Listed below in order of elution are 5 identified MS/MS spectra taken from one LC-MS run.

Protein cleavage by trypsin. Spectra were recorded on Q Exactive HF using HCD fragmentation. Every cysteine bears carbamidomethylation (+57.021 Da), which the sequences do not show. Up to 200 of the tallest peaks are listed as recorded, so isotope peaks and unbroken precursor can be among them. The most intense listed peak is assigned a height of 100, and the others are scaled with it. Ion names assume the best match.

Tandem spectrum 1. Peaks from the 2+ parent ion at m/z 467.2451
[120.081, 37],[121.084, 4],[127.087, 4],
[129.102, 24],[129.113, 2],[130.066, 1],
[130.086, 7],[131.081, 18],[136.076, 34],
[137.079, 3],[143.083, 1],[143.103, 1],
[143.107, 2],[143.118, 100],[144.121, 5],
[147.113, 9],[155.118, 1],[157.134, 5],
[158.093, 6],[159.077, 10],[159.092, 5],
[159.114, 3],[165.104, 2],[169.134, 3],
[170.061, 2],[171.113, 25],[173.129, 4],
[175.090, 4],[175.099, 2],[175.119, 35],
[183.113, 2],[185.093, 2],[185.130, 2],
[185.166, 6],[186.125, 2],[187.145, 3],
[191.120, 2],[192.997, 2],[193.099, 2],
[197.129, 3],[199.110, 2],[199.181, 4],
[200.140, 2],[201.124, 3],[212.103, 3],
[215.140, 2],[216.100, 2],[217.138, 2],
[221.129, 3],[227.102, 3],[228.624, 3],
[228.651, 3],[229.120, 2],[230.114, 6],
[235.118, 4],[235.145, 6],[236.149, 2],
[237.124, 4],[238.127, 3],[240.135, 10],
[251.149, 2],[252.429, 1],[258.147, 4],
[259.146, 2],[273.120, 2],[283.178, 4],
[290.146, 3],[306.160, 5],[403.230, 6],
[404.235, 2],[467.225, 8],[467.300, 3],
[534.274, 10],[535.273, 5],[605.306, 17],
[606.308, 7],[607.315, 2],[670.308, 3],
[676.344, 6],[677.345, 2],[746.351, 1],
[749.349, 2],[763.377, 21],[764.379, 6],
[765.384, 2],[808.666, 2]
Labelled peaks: {"175.119": "y1", "290.146": "y2", "403.230": "y3", "534.274": "y4", "605.306": "y5", "676.344": "y6", "763.377": "y7", "171.113": "b2", "258.147": "b3", "158.093": "y1-NH3", "273.120": "y2-NH3", "746.351": "y7-NH3", "240.135": "b3-H2O", "143.118": "a2", "131.081": "int SA-CO", "143.083": "int AA", "159.077": "int SA", "173.129": "int LS-CO", "183.113": "int LS-H2O", "201.124": "int LS", "212.103": "int SAA-H2O", "229.120": "int LD", "230.114": "int SAA", "129.113": "imm. R", "144.121": "a2 iso1", "404.235": "y3 iso1", "535.273": "y4 iso1", "606.308": "y5 iso1", "607.315": "y5 iso2", "677.345": "y6 iso1", "764.379": "y7 iso1", "765.384": "y7 iso2"}
Match: GLSAAMLDR (confidence 0.99)
Calculated monoisotopic mass: 932.4750 Da
Explained intensity: 57%
Bond coverage: 7 of 8
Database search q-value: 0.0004

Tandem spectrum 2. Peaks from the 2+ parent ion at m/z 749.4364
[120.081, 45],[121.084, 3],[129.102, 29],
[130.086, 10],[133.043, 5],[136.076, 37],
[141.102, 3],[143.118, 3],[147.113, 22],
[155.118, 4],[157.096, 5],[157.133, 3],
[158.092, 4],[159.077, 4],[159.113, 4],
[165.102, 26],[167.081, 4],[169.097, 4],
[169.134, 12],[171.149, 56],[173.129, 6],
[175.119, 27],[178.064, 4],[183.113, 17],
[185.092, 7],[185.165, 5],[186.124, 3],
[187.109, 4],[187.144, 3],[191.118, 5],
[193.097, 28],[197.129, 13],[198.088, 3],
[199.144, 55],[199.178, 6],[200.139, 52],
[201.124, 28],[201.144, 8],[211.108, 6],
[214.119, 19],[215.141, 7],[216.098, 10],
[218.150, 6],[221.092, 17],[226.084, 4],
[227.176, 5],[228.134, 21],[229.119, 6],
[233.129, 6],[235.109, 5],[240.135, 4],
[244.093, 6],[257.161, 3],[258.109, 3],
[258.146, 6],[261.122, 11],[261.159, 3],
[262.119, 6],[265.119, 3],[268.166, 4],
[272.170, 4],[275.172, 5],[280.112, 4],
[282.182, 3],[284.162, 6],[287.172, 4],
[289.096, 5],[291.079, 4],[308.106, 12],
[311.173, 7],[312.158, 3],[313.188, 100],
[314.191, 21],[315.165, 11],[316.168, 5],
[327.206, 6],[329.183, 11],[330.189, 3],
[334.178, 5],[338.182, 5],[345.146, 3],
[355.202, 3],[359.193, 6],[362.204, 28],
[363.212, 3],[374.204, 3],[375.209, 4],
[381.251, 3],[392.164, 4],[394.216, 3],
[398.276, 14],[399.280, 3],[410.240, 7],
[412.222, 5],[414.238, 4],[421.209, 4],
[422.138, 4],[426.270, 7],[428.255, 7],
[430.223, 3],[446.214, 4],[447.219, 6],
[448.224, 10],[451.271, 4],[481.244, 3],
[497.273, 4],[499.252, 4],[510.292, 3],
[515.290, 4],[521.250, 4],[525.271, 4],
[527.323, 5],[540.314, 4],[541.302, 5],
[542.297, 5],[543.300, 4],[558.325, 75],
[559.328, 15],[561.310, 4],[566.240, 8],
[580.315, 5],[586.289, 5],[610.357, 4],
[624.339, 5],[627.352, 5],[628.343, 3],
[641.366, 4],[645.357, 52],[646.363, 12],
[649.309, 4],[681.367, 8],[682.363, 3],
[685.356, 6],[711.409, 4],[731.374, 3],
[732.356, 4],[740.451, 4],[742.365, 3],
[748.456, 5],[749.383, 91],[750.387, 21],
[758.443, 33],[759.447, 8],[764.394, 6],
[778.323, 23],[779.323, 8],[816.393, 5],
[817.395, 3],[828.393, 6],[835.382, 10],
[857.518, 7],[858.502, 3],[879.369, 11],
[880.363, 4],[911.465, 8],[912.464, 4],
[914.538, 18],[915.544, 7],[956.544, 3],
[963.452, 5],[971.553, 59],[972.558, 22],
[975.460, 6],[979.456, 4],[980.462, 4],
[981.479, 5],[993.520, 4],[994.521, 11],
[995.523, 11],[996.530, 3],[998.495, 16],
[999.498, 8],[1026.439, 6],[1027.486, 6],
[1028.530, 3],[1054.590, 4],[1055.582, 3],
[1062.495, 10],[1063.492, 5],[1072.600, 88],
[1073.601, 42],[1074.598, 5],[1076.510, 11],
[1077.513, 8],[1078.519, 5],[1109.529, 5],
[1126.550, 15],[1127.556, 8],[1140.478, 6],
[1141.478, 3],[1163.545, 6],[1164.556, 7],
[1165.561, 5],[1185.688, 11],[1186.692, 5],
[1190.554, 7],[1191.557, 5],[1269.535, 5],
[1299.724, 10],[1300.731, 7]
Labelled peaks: {"147.113": "y1", "275.172": "y2", "362.204": "y3", "558.325": "y5", "645.357": "y6", "758.443": "y7", "857.518": "y8", "914.538": "y9", "971.553": "y10", "1072.600": "y11", "1185.688": "y12", "1299.724": "y13", "199.144": "b2", "313.188": "b3", "426.270": "b4", "527.323": "b5", "641.366": "b7", "129.102": "y1-H2O", "130.086": "y1-NH3", "257.161": "y2-H2O", "258.146": "y2-NH3", "540.314": "y5-H2O", "541.302": "y5-NH3", "627.352": "y6-H2O", "1054.590": "y11-H2O", "510.292": "b5-NH3", "624.339": "b7-NH3", "171.149": "a2", "398.276": "a4", "157.096": "int GV", "159.077": "int TG", "159.113": "int VS-CO", "167.081": "int SP-H2O", "169.097": "int VS-H2O", "169.134": "int PV-CO", "173.129": "int IS-CO", "183.113": "int IS-H2O", "185.092": "int SP", "186.124": "int VN-CO", "187.109": "int VS", "187.144": "int IT-CO", "197.129": "int PV", "198.088": "int SQ-H2O", "200.139": "int NI-CO", "201.124": "int IS", "214.119": "int VN", "215.141": "int IT", "216.098": "int SQ", "228.134": "int NI", "284.162": "int SPV", "311.173": "int NIT-H2O", "315.165": "int VSQ", "327.206": "int VNI", "329.183": "int NIT", "412.222": "int PVSQ", "201.144": "int NI-CO iso1", "314.191": "b3 iso1", "316.168": "int VSQ iso1", "330.189": "int NIT iso1", "399.280": "a4 iso1", "559.328": "y5 iso1", "646.363": "y6 iso1", "759.447": "y7 iso1", "915.544": "y9 iso1", "972.558": "y10 iso1", "1073.601": "y11 iso1", "1074.598": "y11 iso2", "1186.692": "y12 iso1", "1300.731": "y13 iso1"}
Match: VVNITGGVISPVSQK (confidence 0.99)
Calculated monoisotopic mass: 1496.8562 Da
Explained intensity: 55%
Bond coverage: 12 of 14
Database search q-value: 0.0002

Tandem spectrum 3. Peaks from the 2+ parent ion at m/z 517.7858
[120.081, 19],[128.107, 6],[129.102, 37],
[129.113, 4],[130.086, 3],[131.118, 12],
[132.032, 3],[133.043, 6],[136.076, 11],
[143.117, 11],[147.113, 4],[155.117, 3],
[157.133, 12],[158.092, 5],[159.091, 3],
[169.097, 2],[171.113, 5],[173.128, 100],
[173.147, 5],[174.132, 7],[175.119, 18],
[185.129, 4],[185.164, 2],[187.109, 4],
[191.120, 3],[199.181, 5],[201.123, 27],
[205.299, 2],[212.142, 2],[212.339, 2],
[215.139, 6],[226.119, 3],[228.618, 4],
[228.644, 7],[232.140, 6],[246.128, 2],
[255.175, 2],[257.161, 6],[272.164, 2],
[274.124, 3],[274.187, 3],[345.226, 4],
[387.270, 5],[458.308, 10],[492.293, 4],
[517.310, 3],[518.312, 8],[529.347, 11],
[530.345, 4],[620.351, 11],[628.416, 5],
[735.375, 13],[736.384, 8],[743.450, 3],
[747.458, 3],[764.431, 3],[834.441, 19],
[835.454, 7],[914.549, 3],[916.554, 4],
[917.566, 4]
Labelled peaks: {"175.119": "y1", "232.140": "y2", "345.226": "y3", "492.293": "y4", "620.351": "y5", "735.375": "y6", "834.441": "y7", "201.123": "b2", "158.092": "y1-NH3", "173.128": "a2", "143.117": "int IG-CO", "171.113": "int IG", "120.081": "imm. F", "129.113": "imm. R", "174.132": "a2 iso1", "736.384": "y6 iso1"}
Match: TVVDQFIGR (confidence 0.99)
Calculated monoisotopic mass: 1033.5556 Da
Explained intensity: 51%
Bond coverage: 7 of 8
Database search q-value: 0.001

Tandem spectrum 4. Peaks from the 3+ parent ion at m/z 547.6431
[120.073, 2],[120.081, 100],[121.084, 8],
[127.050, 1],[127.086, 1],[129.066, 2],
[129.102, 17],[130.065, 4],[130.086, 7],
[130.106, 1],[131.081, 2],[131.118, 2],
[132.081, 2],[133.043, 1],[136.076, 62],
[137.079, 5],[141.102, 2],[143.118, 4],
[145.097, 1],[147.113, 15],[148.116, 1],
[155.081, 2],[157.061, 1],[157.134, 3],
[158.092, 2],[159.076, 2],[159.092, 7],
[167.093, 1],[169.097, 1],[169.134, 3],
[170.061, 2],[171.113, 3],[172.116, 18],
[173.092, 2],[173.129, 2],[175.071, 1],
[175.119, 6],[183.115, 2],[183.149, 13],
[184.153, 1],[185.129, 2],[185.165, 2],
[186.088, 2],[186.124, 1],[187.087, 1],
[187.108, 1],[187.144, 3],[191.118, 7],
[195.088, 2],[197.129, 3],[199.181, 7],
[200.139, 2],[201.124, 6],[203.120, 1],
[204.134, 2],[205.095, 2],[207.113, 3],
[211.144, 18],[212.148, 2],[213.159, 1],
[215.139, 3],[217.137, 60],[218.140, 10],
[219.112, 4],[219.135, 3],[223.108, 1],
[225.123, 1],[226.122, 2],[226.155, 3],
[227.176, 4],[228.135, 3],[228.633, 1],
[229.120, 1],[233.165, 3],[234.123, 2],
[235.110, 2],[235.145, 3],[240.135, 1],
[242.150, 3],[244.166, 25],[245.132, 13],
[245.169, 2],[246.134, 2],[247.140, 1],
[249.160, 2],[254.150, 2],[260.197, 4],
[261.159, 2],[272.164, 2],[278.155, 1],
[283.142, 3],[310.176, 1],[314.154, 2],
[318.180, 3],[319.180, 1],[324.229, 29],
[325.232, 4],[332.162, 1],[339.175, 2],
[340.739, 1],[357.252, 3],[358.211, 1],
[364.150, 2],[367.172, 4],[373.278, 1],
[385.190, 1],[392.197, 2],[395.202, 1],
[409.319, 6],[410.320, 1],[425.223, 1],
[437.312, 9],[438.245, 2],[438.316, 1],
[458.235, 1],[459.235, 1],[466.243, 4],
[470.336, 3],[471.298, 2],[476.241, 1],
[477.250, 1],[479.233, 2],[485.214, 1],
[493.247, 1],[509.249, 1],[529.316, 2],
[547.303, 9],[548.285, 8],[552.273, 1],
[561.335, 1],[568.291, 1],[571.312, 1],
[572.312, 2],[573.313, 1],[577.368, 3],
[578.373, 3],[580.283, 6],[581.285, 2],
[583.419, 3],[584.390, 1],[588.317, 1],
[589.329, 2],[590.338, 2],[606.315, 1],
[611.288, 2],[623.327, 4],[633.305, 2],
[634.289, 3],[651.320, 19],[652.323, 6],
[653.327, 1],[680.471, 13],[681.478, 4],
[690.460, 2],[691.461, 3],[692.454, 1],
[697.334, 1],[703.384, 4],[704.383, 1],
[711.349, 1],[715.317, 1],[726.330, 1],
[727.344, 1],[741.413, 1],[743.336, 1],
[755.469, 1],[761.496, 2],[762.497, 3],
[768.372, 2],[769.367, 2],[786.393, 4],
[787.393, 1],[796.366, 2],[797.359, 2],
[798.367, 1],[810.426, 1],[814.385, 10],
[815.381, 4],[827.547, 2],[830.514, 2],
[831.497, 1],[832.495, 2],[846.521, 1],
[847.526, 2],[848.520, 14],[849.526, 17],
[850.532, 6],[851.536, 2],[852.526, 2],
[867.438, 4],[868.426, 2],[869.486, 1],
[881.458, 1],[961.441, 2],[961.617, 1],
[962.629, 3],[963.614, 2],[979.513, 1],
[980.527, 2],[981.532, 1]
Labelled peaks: {"147.113": "y1", "244.166": "y2", "357.252": "y3", "470.336": "y4", "583.419": "y5", "680.471": "y6", "340.739": "y6(2+)", "827.547": "y7", "173.092": "b2", "367.172": "b4", "466.243": "b5", "580.283": "b6", "651.320": "b7", "814.385": "b8", "129.102": "y1-H2O", "130.086": "y1-NH3", "226.155": "y2-H2O", "155.081": "b2-H2O", "633.305": "b7-H2O", "634.289": "b7-NH3", "797.359": "b8-NH3", "145.097": "a2", "339.175": "a4", "438.245": "a5", "623.327": "a7", "786.393": "a8", "131.081": "int TG-CO", "158.092": "int NA-CO", "159.076": "int TG", "167.093": "int GH-CO", "183.149": "int PL-CO", "186.088": "int NA", "195.088": "int GH", "199.181": "int LL-CO", "207.113": "int AY-CO", "211.144": "int PL", "227.176": "int LL", "235.110": "int AY", "324.229": "int PLL", "358.211": "int FPL", "395.202": "int TGHV", "437.312": "int PLLI", "471.298": "int FPLL", "120.081": "imm. F", "136.076": "imm. Y", "121.084": "imm. F iso1", "130.106": "y1-H2O iso1", "137.079": "imm. Y iso1", "148.116": "y1 iso1", "184.153": "int PL-CO iso1", "212.148": "int PL iso1", "245.169": "y2 iso1", "325.232": "int PLL iso1", "438.316": "int PLLI iso1", "581.285": "b6 iso1", "652.323": "b7 iso1", "653.327": "b7 iso2", "681.478": "y6 iso1", "787.393": "a8 iso1", "798.367": "b8-NH3 iso1", "815.381": "b8 iso1"}
Match: ATGHVNAYFPLLIPK (confidence 0.99)
Calculated monoisotopic mass: 1639.9086 Da
Explained intensity: 53%
Bond coverage: 12 of 14
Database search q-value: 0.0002

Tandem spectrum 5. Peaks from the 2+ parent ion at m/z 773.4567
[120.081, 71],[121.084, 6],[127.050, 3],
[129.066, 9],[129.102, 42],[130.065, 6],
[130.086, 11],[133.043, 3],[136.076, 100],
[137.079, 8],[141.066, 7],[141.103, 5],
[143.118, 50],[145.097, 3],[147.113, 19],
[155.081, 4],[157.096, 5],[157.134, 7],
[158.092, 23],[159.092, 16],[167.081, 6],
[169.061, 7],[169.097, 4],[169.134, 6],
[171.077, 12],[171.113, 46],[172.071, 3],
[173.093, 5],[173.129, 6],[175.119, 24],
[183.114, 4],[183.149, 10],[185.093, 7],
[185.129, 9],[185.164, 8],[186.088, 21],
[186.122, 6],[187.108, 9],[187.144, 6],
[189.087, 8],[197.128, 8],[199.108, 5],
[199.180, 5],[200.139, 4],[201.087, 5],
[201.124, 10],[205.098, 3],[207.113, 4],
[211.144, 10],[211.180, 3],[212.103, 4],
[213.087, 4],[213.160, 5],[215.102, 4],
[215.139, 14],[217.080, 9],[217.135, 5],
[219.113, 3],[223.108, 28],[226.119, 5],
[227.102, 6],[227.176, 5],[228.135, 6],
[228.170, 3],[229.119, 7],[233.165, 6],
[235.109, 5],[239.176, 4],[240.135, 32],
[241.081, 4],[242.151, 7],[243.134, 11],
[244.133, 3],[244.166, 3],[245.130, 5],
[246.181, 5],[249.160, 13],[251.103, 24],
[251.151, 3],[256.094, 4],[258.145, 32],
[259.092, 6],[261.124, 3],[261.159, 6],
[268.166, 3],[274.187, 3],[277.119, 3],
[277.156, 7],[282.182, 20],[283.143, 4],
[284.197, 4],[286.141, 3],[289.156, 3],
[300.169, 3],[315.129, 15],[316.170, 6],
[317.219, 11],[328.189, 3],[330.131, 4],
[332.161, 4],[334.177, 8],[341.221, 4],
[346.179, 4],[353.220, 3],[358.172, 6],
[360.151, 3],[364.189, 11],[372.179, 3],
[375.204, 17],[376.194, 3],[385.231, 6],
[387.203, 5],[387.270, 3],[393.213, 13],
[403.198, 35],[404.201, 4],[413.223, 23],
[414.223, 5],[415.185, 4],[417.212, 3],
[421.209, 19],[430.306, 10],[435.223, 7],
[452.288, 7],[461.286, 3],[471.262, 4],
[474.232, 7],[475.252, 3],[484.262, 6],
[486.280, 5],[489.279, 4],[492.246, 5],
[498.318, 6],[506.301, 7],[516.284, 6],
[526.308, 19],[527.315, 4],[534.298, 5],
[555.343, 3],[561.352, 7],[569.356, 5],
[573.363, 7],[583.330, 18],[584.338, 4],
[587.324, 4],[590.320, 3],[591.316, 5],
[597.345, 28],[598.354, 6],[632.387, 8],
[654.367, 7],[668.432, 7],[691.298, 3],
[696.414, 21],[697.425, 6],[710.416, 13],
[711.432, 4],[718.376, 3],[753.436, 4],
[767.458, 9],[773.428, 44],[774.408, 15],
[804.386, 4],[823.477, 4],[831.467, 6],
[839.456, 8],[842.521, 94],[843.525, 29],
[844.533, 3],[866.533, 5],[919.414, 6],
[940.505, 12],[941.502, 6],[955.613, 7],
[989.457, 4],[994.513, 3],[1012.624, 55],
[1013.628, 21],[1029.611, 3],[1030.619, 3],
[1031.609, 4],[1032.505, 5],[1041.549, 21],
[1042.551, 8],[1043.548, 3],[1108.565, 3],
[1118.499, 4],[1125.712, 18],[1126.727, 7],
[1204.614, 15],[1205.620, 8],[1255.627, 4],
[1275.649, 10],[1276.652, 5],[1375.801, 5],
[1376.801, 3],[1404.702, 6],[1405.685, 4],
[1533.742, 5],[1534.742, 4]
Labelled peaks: {"147.113": "y1", "246.181": "y2", "317.219": "y3", "430.306": "y4", "561.352": "y5", "632.387": "y6", "842.521": "y8", "955.613": "y9", "1012.624": "y10", "1125.712": "y11", "1375.801": "y13", "171.113": "b2", "258.145": "b3", "421.209": "b4", "534.298": "b5", "591.316": "b6", "129.102": "y1-H2O", "130.086": "y1-NH3", "228.170": "y2-H2O", "240.135": "b3-H2O", "403.198": "b4-H2O", "516.284": "b5-H2O", "143.118": "a2", "393.213": "a4", "506.301": "a5", "268.166": "int GIP", "282.182": "int PLA", "284.197": "int IGI", "316.170": "int LAM", "334.177": "int YIG", "346.179": "int SYI-H2O", "364.189": "int SYI", "413.223": "int PLAM", "526.308": "int PLAMI", "597.345": "int PLAMIA", "136.076": "imm. Y", "137.079": "imm. Y iso1", "404.201": "b4-H2O iso1", "414.223": "int PLAM iso1", "527.315": "int PLAMI iso1", "598.354": "int PLAMIA iso1", "843.525": "y8 iso1", "844.533": "y8 iso2", "1013.628": "y10 iso1", "1376.801": "y13 iso1"}
Match: AVSYIGIPLAMIAVK (confidence 0.99)
Calculated monoisotopic mass: 1544.9000 Da
Explained intensity: 43%
Bond coverage: 12 of 14
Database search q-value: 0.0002